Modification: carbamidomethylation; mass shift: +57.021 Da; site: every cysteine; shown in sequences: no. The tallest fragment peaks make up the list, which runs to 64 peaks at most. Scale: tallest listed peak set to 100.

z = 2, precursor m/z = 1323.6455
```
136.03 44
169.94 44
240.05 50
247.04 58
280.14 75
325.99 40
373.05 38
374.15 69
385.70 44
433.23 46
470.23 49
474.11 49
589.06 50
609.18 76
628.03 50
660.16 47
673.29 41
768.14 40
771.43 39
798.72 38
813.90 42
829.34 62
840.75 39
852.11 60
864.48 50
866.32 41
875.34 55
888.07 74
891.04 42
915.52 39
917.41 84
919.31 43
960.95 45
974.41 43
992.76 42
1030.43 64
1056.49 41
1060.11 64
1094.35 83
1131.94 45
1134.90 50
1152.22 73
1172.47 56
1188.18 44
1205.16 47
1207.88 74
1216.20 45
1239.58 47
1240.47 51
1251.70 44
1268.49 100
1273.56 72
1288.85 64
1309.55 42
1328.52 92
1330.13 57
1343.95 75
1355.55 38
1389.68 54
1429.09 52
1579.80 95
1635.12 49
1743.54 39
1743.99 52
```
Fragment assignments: 917.41: y8; 1030.43: y9; 1579.80: y14; 373.05: b3; 240.05: b2-H2O; 136.03: imm(Y)
Proposed peptide: WADVVVSFYPYSSDINSSQLNVR, probability 60%; else something else, probability 40%
Neutral mass: 2645.276 Da

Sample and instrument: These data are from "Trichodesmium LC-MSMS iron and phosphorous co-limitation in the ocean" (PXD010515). This one is from Trichodesmium erythraeum IMS101. Sample details: strain: IMS101. The enzyme used for digestion was trypsin. Data were collected on Orbitrap Fusion. Fragment masses are of low resolution, good to about 0.5 m/z.